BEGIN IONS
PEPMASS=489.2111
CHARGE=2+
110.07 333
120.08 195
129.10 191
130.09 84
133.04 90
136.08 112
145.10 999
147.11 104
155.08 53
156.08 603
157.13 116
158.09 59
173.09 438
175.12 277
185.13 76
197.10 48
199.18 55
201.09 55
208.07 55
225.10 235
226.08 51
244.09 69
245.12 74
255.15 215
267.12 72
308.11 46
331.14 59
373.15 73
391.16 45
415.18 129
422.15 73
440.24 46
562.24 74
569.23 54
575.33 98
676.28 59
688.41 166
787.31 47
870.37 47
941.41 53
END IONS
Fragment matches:
y1 +H 156.08
y2 +V 255.15
y3 +C[+57.0215] 415.18
y4 +F 562.24
y5 +N 676.28
b2 +TA 173.09
y6-H2O 787.31
b2-H2O 155.08
a2 145.10
AE internal 201.09
EN-H2O internal 226.08
EN internal 244.09
FC[+57.0215] internal 308.11
ENF-H2O internal 373.15
ENF internal 391.16
NFC[+57.0215] internal 422.15
immonium H 110.07
immonium F 120.08
immonium C(cam) 133.04
Top candidate: TAENFC[+57.0215]VH, probability 0.99
Molecular formula: C41H60N12O14S
Calculated monoisotopic mass: 976.4073 Da
Precursor error: +0.4 ppm
Share of listed intensity explained: 64%
Backbone bonds with an ion: 6 of 7
Cleavage: one end was not made by the enzyme
Stretches of unproven order: T1-A2

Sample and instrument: The study's record names Spodoptera frugiperda and Trichoplusia ni. The sample: strain: Sf21; material: cells; extract: tryptic peptides, high pH reversed-phase prefractionated; method: MaxQuant Andromeda peak list, HCD FTMS. The proteins had been digested by trypsin. The peak lists were processed by MaxQuant, which moves fragments of known charge to their 1+ m/z.